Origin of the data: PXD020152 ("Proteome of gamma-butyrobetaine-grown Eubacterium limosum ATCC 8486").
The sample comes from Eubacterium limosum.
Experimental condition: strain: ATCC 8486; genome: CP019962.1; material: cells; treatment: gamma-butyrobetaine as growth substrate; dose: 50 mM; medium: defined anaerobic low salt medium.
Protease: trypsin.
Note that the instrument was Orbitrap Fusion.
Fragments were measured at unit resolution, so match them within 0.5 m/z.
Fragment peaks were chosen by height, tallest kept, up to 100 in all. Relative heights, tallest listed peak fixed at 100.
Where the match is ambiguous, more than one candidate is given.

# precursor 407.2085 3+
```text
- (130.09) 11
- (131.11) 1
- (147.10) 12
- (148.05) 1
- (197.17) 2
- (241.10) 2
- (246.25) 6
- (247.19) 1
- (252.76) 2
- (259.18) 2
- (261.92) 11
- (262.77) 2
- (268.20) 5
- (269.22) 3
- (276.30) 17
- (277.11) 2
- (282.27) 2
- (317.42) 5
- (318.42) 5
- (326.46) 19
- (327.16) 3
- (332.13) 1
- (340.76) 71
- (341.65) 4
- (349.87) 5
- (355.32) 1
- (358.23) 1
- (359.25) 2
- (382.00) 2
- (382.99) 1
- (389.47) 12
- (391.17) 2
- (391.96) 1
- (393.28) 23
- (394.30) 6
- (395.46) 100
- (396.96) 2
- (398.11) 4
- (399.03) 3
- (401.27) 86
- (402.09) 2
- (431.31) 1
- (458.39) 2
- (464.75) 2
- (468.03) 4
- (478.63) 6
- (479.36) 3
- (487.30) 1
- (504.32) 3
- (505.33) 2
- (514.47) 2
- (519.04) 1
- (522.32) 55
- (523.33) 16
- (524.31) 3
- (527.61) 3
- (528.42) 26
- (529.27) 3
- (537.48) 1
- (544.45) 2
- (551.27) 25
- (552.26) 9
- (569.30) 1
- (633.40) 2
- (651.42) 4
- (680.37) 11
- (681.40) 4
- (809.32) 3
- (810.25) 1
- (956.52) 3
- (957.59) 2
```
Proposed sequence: ERPWEEFVK
Match probability: 99%
Precursor error: +0.3 ppm
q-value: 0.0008
Ion assignments: 401.27 prec-H2O^3+ | 340.76 b5-H2O^2+ | 522.32 y4 | 528.42 b8-H2O^2+ | 551.27 b4-H2O | 393.28 y3 | 326.46 y5^2+ | 276.30 b4-H2O^2+ | 523.33 y4 M+1 | 147.10 y1 | 680.37 b5-H2O | 261.92 y4^2+ | 130.09 y1-NH3 | 552.26 b4-H2O M+1 | 394.30 y3 M+1 | 246.25 y2 | 349.87 b5^2+ | 268.20 b2-H2O | 651.42 y5 | 681.40 b5-H2O M+1 | 956.52 b7-H2O | 504.32 y4-H2O | 633.40 y5-H2O | 957.59 b7-H2O M+1 | 569.30 b4